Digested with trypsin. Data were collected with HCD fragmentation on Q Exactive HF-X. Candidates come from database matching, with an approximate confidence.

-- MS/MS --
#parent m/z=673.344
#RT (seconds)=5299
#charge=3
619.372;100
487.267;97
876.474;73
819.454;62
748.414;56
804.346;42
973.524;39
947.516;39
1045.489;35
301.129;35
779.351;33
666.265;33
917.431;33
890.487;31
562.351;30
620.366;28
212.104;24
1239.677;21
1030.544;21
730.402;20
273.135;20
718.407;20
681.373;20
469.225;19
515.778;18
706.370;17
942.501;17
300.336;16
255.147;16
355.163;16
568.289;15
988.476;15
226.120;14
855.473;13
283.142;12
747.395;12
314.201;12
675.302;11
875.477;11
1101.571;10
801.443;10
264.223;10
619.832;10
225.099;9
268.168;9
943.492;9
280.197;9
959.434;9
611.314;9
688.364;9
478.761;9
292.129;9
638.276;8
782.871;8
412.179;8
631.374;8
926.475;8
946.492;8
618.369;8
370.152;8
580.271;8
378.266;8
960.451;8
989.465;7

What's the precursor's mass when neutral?
Neutral mass = 3 × (m/z − 1.00728) = 2017.010 Da.

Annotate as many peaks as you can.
[(619.372, "y6"), (487.267, "y10++"), (876.474, "y9"), (819.454, "y8"), (748.414, "y7"), (804.346, "b6"), (973.524, "y10"), (947.516, "b9-H3PO4"), (1045.489, "b9"), (917.431, "b7"), (890.487, "b8-H3PO4"), (562.351, "y5"), (212.104, "internal GPG"), (1030.544, "y11"), (730.402, "y7-H2O"), (515.778, "y11++"), (706.370, "b6-H3PO4"), (355.163, "internal PGAE"), (988.476, "b8"), (226.120, "internal AGP"), (283.142, "internal AGPG"), (675.302, "b5"), (1101.571, "y12"), (801.443, "y8-H2O"), (264.223, "y2"), (280.197, "b2"), (478.761, "y10-NH3++"), (378.266, "y3")]

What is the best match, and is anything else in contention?
* K[Label:2H(4)]FS[Phospho]LDELAGPGAEGPSNLK[Label:2H(4)] 0.99

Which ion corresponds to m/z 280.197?
At m/z 280.197: b2, corresponding to the first 2 residues (KF), charge 1+.

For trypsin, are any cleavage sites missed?
None.

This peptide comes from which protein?
E3 ubiquitin-protein ligase RNF8 (RNF8, O76064), residues 155 to 173.

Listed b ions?
b2, b5, b6, b7, b8 and b9.